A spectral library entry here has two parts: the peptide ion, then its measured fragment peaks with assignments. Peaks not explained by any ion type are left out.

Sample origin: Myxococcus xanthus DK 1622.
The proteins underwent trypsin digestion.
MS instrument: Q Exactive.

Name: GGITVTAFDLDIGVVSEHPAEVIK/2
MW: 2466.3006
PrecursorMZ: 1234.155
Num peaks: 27
201.123 12 TV internal
228.134 20 b3
311.171 58 b4-H2O
329.182 43 b4
400.258 17 a5
410.240 48 b5-H2O
428.250 21 b5
511.289 22 b6-H2O
529.295 17 b6
582.325 31 b7-H2O
600.340 18 b7
656.398 89 y6
729.393 16 b8-H2O
793.456 41 y7
1009.530 48 y9
1090.546 16 b11
1108.599 45 y10
1207.663 23 y11
1264.689 100 y12
1377.775 51 y13
1492.800 54 y14
1605.888 40 y15
1720.914 53 y16
1811.905 12 b18
1867.983 67 y17
1939.014 45 y18
2040.075 42 y19
Est. probability: 0.99

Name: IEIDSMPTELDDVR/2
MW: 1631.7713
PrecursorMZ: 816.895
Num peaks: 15
175.119 21 y1
201.123 10 ID-CO internal
215.139 27 a2
229.118 11 ID internal
243.134 53 b2
274.187 33 y2
298.140 5 IDS-H2O internal
316.150 7 IDS internal
389.213 6 y3
617.323 6 y5
944.467 100 y8
1075.508 14 y9
1162.540 18 y10
1277.568 21 y11
1390.648 12 y12
Est. probability: 0.99

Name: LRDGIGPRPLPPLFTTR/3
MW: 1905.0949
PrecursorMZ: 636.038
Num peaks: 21
175.119 94 y1
253.166 36 b2-NH3
270.193 15 b2
385.219 13 b3
416.240 57 y7²⁺
424.739 15 b8-NH3²⁺
433.254 100 b8²⁺
473.269 15 b9-NH3²⁺
538.323 16 b10²⁺
555.324 13 b5
630.365 42 p-NH3³⁺
691.917 40 b13²⁺
734.420 38 y6
761.449 48 y14²⁺
765.451 27 b14²⁺
818.965 74 y15²⁺
831.470 69 y7
848.481 12 b8-NH3
888.502 30 y16-NH3²⁺
1041.609 68 y9
1058.609 15 b10-NH3
Est. probability: 0.99

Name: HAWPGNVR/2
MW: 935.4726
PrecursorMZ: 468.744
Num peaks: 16
70.066 18 immonium P
72.082 21 immonium V
110.072 100 immonium H
112.087 3 immonium R-NH3
158.092 3 y1-NH3
175.119 20 y1
181.108 34 a2
209.103 70 b2
377.172 12 b3-H2O
395.182 9 b3
459.737 3 p-H2O²⁺
525.278 5 y5-NH3
542.305 40 y5
711.356 3 y6-NH3
728.384 35 y6
799.420 23 y7
Est. probability: 0.99

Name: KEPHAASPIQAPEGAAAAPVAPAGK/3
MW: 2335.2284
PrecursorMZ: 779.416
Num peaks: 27
169.097 13 b3-H2O²⁺
199.108 16 EP-CO internal
227.103 28 EP internal
284.124 30 PEG internal
339.204 17 PIQ internal
355.161 21 APEG internal
372.224 100 y4
409.712 11 b8²⁺
410.243 11 PIQA internal
443.265 26 y5
466.254 13 b9²⁺
530.284 32 b10²⁺
565.801 32 b11²⁺
603.828 35 y14²⁺
634.333 13 b6
639.385 90 y7
710.419 35 y8
721.363 19 b7
781.456 36 y9
852.494 35 y10
923.534 12 y11
931.497 27 b9
980.554 32 y12
1059.559 27 b10
1109.598 14 y13
1130.595 69 b11
1206.648 47 y14
Est. probability: 0.99